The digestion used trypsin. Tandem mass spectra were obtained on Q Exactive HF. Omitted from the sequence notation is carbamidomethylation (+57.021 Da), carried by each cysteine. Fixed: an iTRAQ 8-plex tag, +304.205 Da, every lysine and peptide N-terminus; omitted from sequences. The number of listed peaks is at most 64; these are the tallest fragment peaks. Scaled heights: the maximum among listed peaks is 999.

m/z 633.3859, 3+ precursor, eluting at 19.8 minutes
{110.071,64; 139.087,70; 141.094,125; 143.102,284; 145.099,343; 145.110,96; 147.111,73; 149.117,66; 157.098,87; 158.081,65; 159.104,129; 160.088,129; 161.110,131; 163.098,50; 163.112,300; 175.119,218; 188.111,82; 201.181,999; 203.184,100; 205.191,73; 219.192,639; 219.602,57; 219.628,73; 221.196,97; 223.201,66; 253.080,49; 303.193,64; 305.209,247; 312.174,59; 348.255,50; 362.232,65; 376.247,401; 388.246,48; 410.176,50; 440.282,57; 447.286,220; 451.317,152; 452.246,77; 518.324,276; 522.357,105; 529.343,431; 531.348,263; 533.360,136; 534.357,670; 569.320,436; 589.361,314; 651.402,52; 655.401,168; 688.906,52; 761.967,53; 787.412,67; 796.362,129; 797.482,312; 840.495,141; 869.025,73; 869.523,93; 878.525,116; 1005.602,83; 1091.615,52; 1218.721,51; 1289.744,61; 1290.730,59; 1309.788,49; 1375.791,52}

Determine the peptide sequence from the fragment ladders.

A precursor at m/z 633.3859 with charge 3+ means a neutral mass of 1897.136 Da.

Reading the y ions from the C-terminus, with water plus a proton (19.018) as the start:
y1 451.317: +432.299 = K(+304.21)
y2 522.357: +71.040 = A
y3 651.402: +129.045 = E
y? 1309.788: +658.386 = a stretch of undetermined residues
What is left from the last y ion to MH+: 588.36 = maybe Q + R, after taking off the terminal +304.21; order not shown

b series, N-terminal end first, starting from the mass of a proton (1.007):
b1 376.247: +375.240 = A with the terminal +304.21
b2 447.286: +71.039 = A
b3 518.324: +71.038 = A
b4 589.361: +71.037 = A

So far the sequence reads AAAA[658.386]EAK, with masses in place of the unread parts.

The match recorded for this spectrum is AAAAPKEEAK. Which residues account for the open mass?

658.386: PK(itraq8)E, 658.396 by calculation
Whole peptide: calculated 1897.140 Da, measured 1897.136.

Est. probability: 99%
Peaks accounted for: 451.317 y1, 522.357 y2, 651.402 y3, 1309.788 y6, 655.401 y6^2+, 761.967 y9^2+, 376.247 b1, 447.286 b2, 518.324 b3, 589.361 b4, 688.906 b8^2+, 348.255 a1